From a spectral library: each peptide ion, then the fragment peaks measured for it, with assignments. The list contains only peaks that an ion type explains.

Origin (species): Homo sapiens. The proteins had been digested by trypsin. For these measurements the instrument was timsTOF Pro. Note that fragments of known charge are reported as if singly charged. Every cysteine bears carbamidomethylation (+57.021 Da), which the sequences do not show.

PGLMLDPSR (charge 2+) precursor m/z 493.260
341.192/34 <y3-H2O>
359.201/450 <y3>
371.209/82 <a4>
399.205/124 <b4>
456.216/39 <y4-H2O>
457.205/49 <y4-NH3>
474.232/311 <y4>
512.294/69 <b5>
587.315/344 <y5>
627.317/256 <b6>
718.357/999 <y6>
831.439/228 <y7>
888.462/800 <y8>
985.514/602 <parent>
Match confidence: 99%